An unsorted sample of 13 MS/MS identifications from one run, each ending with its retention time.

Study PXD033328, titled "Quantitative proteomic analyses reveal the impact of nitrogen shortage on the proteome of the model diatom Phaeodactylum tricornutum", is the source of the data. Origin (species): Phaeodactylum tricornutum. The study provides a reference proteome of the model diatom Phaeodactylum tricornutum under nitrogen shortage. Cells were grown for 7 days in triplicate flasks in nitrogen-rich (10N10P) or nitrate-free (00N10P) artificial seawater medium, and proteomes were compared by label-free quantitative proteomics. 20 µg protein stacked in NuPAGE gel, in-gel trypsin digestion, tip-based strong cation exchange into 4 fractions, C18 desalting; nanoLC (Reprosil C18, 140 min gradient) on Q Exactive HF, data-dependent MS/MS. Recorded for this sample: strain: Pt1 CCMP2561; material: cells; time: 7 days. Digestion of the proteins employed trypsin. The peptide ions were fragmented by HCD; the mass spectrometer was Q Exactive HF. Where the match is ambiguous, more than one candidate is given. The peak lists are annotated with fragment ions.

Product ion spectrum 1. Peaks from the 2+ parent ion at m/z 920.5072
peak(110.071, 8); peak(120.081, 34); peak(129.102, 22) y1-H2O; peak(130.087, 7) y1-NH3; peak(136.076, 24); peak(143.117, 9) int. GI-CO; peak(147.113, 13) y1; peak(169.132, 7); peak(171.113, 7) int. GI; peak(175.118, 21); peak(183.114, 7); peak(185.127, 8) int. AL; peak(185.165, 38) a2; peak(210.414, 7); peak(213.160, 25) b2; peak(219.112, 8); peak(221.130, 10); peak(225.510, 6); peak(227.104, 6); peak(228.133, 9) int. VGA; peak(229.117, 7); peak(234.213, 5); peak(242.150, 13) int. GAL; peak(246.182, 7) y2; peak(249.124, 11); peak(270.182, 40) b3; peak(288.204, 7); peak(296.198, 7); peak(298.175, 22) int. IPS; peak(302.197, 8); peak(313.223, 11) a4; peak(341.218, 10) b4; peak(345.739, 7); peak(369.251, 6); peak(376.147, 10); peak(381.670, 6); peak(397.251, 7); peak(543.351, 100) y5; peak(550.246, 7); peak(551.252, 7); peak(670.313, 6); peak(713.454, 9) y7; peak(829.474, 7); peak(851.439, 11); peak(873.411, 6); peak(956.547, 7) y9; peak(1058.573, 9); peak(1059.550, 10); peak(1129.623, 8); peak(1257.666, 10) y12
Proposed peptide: LVGALEEATQDGIPSLVK (confidence 0.99)
Retention time: 87.1 min

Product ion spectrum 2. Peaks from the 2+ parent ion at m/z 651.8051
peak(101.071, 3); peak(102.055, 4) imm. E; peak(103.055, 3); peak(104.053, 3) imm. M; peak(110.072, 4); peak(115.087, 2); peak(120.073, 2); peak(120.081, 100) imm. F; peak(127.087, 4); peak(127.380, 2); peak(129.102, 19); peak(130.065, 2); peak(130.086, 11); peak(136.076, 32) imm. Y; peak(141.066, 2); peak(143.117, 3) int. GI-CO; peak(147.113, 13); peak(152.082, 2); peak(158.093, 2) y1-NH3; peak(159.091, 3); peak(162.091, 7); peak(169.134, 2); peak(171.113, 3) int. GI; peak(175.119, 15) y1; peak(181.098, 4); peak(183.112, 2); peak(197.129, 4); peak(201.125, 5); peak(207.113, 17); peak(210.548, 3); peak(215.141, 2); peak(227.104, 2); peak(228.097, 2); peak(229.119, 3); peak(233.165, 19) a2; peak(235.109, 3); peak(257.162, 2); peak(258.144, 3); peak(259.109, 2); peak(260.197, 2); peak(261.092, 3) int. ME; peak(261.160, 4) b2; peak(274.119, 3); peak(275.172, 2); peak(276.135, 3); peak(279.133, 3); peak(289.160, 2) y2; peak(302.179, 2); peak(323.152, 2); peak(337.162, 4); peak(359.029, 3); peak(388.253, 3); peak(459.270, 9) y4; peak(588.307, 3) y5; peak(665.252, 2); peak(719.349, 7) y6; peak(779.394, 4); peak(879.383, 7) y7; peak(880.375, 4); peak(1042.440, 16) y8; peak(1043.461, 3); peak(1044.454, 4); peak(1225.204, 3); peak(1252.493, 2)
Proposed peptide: FLYC[Carbamidomethyl]MEGINR (confidence 0.99)
Retention time: 58.4 min

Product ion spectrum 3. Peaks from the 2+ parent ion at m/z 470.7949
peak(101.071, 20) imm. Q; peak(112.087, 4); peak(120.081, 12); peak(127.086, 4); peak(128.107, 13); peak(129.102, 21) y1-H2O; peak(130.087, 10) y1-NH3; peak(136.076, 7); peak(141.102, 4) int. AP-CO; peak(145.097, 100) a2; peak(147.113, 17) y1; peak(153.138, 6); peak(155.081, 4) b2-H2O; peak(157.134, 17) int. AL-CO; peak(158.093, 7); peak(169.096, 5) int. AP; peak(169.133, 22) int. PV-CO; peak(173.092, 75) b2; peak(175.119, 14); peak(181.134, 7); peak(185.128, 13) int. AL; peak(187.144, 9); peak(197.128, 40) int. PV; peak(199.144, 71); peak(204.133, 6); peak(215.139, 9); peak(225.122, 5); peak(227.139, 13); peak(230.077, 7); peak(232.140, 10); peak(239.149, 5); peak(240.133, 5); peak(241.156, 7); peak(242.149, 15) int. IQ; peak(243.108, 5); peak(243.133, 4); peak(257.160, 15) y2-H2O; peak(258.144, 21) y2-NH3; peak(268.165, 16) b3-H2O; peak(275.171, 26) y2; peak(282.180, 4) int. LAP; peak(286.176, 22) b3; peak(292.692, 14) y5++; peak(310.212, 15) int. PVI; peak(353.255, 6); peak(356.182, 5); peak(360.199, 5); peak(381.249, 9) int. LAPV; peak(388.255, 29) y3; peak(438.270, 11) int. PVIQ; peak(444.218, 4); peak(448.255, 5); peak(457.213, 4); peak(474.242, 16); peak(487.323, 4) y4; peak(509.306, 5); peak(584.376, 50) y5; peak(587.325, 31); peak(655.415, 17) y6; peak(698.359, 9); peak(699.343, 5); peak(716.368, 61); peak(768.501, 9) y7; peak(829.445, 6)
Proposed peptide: TALAPVIQK (confidence 0.99)
Retention time: 28.5 min

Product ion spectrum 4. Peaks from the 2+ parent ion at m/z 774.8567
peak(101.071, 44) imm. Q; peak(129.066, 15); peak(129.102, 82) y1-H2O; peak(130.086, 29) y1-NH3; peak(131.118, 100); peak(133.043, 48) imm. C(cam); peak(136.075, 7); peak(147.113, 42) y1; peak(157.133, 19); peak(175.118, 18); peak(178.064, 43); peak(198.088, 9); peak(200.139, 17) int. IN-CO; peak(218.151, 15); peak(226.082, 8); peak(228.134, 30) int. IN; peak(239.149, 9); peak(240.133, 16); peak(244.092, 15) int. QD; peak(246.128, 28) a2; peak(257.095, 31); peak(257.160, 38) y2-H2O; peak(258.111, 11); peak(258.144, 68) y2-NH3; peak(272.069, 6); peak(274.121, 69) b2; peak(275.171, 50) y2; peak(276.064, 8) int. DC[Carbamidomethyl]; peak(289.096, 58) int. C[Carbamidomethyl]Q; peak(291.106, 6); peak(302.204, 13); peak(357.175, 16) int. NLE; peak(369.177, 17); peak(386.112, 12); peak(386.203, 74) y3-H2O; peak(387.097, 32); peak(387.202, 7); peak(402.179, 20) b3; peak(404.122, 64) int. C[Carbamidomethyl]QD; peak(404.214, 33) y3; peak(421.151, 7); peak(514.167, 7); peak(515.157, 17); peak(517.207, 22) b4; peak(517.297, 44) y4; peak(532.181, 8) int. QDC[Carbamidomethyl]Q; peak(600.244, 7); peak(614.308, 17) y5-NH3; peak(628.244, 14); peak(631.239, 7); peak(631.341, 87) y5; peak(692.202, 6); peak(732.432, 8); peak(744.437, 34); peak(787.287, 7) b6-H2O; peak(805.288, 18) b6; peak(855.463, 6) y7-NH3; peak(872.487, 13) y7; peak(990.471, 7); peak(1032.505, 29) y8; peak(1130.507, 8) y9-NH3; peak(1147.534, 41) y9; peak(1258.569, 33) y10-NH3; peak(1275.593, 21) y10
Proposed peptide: IC[Carbamidomethyl]QDC[Carbamidomethyl]QINLEQK (confidence 0.90)
Retention time: 26.4 min

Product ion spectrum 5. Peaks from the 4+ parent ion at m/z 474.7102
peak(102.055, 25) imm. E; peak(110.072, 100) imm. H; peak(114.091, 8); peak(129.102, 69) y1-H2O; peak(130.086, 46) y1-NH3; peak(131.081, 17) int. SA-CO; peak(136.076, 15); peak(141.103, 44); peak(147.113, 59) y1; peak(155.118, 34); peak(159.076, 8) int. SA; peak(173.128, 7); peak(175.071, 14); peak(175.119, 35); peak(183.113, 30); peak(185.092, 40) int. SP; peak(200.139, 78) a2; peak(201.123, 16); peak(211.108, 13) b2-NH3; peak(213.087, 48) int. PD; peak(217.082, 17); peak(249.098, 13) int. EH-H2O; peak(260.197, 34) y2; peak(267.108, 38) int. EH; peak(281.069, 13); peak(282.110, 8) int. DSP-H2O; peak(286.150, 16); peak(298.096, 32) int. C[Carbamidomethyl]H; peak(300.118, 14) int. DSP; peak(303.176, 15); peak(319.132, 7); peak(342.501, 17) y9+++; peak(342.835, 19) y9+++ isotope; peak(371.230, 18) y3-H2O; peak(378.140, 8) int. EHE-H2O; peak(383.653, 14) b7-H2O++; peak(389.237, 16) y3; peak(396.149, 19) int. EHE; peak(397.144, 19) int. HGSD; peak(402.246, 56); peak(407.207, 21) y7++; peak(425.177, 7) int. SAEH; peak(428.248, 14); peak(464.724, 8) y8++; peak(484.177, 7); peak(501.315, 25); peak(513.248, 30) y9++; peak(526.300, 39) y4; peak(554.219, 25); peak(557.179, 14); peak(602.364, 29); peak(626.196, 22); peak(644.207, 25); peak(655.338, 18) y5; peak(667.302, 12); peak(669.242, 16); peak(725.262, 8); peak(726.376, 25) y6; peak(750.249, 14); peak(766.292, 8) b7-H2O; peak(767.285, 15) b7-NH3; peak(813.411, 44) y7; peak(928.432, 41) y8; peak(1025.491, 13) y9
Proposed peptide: NIC[Carbamidomethyl]HGSDSPDSAEHELK (confidence 0.99)
Retention time: 14.2 min

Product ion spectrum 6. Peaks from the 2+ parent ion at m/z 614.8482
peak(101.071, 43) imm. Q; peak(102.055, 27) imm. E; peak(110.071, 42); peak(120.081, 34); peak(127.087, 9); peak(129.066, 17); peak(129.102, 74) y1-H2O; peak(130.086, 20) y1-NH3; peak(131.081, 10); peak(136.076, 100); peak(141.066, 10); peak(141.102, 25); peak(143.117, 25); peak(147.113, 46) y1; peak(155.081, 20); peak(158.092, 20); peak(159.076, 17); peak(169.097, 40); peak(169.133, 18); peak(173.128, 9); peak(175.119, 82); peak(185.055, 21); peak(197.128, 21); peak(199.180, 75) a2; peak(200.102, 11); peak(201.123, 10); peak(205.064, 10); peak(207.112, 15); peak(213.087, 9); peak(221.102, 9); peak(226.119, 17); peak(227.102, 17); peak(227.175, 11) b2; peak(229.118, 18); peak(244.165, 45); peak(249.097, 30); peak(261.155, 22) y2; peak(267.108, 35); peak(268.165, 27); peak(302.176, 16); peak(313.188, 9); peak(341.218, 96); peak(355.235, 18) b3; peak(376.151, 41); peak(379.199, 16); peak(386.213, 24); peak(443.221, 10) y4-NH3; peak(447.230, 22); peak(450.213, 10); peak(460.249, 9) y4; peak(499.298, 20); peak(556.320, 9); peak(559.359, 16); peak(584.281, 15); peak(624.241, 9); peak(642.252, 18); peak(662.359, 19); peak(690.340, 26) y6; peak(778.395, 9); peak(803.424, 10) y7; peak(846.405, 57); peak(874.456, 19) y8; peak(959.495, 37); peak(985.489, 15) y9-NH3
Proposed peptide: LIQALTEQANK (confidence 0.99)
Retention time: 30.8 min

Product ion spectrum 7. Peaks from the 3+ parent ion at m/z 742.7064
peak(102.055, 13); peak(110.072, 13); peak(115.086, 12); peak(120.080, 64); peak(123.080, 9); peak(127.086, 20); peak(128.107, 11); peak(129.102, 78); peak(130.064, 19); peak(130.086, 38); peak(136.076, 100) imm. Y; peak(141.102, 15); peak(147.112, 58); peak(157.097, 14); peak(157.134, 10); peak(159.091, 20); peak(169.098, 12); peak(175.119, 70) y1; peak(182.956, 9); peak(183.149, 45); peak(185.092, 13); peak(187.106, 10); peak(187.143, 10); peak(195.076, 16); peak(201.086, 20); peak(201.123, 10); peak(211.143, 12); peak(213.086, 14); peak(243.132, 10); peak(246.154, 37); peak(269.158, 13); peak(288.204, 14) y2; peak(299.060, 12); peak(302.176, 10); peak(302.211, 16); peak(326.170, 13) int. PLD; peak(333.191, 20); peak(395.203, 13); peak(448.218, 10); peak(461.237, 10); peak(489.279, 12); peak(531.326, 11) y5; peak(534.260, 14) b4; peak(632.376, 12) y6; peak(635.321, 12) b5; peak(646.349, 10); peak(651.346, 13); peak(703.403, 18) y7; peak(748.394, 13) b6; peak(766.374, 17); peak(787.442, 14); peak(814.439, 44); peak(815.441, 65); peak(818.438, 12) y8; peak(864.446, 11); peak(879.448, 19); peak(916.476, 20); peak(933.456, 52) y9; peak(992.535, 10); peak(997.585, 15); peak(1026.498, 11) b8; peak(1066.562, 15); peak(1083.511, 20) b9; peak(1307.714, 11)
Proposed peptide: YRVDTLYDGPLDDATATAIR (confidence 0.99)
Retention time: 72.1 min

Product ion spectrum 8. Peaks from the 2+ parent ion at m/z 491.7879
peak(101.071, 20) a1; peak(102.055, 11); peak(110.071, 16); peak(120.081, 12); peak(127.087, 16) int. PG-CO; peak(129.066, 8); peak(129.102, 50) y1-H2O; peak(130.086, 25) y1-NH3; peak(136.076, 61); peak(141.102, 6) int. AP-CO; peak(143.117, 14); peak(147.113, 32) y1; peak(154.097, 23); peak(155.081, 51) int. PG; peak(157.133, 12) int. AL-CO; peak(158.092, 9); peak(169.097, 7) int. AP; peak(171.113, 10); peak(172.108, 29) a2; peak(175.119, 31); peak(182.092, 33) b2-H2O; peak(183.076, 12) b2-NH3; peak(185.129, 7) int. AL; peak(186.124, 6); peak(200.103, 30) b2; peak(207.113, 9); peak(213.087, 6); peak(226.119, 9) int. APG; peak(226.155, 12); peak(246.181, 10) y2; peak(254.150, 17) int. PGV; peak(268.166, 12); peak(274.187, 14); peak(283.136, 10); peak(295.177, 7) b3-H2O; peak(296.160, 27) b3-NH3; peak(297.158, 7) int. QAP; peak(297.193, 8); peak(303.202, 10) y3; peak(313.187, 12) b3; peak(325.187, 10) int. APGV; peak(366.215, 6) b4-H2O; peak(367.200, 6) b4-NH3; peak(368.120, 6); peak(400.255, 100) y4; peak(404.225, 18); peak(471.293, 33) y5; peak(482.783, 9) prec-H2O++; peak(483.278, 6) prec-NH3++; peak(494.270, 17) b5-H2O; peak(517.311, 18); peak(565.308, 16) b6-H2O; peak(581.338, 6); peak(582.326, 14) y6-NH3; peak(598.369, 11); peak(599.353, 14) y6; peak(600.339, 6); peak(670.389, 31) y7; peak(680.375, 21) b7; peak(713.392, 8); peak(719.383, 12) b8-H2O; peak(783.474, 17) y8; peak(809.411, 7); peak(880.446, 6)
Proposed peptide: QALAQAPGVK (confidence 0.99)
Retention time: 17.3 min

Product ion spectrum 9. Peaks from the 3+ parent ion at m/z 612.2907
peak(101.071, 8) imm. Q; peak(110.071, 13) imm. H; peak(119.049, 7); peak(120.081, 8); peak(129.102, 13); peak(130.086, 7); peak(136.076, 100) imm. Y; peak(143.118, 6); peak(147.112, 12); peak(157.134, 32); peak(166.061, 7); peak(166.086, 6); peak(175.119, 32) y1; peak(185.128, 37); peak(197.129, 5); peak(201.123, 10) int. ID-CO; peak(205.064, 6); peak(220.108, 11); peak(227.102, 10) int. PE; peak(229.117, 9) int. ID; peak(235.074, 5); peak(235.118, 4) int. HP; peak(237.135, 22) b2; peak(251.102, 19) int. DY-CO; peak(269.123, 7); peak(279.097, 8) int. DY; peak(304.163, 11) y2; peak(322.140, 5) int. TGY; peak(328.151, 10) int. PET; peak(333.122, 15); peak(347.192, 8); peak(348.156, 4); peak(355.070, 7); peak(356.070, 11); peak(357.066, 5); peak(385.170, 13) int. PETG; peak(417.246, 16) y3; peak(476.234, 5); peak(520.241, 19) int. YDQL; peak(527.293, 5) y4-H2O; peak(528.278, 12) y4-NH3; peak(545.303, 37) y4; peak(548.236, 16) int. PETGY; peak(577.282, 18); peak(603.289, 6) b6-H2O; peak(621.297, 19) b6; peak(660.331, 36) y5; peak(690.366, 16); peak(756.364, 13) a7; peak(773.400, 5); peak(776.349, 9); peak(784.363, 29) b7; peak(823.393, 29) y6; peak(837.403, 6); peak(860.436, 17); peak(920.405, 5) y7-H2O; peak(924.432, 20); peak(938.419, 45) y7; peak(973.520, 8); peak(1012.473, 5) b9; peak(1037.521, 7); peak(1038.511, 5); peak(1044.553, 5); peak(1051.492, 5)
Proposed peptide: VHPETGYIDYDQLER (confidence 0.99)
Further peaks fit a co-eluting peptide: IALSM[Oxidation]ITEAEK, charge 2, m/z 611.32; its peaks: y1 147.112, b2 185.128, y3 347.192, y4 476.234, y5 577.282, y6 690.366, y7 837.403, y8 924.432, y9 1037.521
Retention time: 46.2 min

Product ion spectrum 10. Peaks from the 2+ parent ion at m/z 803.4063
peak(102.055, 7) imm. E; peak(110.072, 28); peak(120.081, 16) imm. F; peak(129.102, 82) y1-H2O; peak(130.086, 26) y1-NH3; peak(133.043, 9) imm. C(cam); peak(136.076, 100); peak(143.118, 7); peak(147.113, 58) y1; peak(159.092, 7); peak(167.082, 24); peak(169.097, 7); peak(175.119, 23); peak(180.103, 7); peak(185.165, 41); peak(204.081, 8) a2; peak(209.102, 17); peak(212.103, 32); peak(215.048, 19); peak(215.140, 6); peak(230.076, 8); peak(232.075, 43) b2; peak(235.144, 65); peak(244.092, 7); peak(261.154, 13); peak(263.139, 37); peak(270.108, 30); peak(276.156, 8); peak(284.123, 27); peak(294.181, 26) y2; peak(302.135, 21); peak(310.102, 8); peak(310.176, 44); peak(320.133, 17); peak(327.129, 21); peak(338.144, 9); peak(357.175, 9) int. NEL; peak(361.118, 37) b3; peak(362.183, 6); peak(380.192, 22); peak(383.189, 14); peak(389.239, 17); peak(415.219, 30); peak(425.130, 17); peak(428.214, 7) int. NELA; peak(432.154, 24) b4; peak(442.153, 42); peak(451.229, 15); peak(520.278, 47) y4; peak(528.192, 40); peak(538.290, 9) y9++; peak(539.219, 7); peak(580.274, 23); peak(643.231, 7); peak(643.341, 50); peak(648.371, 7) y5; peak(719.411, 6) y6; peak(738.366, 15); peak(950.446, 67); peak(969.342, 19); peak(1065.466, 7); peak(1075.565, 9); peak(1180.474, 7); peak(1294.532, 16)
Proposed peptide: AC[Carbamidomethyl]EAVNELAKPEFK (confidence 0.90)
Retention time: 38.4 min

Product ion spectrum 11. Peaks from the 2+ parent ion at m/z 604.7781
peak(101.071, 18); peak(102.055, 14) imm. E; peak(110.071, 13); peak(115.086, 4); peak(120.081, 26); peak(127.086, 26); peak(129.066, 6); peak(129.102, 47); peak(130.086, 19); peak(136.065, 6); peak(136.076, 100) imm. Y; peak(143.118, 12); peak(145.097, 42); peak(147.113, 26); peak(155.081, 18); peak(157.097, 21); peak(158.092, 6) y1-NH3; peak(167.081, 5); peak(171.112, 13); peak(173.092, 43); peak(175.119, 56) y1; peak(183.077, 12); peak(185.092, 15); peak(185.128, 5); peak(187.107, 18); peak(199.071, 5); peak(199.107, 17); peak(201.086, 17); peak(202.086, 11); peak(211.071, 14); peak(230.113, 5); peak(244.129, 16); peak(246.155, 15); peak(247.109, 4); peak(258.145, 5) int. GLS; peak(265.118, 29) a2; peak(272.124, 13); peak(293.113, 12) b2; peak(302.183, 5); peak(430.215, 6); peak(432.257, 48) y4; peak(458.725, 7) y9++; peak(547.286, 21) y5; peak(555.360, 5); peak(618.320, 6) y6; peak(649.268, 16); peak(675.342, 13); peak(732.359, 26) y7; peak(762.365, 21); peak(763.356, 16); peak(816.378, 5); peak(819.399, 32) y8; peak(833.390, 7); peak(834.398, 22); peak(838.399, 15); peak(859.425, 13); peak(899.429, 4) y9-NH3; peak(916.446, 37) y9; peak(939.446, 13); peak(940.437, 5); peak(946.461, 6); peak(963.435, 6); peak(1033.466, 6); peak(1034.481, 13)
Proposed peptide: YEPSNADGLSR (confidence 0.99)
Further peaks fit a co-eluting peptide: TAAEAIC[Carbamidomethyl]NEAR, charge 2, m/z 603.28; its peaks: b2 173.092, b3 244.129, y2 246.155, y5 649.268, y7 833.390, y9 1033.466
Retention time: 16.7 min

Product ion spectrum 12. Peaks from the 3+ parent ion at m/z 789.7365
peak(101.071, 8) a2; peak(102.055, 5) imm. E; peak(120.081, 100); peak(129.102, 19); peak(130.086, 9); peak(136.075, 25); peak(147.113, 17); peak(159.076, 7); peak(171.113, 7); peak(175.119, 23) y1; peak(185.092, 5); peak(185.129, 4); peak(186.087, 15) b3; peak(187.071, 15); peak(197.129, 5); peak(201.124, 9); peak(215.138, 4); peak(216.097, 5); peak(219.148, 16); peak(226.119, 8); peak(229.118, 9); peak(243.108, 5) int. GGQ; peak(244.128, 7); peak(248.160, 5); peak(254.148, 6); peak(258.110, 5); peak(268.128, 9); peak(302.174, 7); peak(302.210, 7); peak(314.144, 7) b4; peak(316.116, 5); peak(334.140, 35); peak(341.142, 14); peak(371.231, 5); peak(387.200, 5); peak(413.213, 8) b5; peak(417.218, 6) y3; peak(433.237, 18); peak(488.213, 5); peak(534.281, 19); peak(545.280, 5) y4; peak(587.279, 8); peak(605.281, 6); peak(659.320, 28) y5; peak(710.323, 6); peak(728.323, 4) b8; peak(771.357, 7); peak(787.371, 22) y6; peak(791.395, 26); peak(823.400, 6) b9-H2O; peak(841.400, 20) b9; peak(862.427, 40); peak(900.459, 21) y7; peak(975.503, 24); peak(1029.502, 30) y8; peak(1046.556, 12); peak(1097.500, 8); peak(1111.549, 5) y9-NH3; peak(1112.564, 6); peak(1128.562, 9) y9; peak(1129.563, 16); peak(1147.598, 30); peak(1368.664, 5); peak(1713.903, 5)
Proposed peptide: AGGQVGEEIPTSIVEIQNQNQR (confidence 0.99)
Further peaks fit a co-eluting peptide: ADFVTALAEQTGQTK, charge 2, m/z 790.40; its peaks: y1 147.113, b2 187.071, y2 248.160, b3 334.140, y4 433.237, y8 862.427, y9 975.503, y11 1147.598
Retention time: 67.0 min

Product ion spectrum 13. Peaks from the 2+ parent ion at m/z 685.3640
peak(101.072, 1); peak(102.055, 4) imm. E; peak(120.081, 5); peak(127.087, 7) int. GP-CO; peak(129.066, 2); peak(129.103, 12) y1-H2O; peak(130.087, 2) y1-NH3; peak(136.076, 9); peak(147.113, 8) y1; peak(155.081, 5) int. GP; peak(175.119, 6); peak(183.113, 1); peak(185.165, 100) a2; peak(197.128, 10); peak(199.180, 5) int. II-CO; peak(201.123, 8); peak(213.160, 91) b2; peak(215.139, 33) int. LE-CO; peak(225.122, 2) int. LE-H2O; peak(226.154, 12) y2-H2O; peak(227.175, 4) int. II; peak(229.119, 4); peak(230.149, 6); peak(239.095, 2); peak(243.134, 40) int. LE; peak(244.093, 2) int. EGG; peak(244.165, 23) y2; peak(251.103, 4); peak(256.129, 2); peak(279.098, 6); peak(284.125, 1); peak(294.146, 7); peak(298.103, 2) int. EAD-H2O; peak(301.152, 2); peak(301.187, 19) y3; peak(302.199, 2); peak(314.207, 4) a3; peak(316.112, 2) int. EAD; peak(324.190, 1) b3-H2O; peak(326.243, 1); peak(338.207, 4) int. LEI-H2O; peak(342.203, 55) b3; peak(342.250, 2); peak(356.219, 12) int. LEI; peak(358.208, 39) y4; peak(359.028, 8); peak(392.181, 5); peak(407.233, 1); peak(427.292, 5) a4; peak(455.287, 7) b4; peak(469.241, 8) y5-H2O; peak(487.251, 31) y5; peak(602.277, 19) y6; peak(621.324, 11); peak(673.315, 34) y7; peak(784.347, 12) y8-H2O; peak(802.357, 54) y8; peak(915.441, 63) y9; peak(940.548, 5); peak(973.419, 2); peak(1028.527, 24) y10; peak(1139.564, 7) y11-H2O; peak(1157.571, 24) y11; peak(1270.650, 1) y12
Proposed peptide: VLEIIEADEGGPK (confidence 0.99)
Retention time: 52.4 min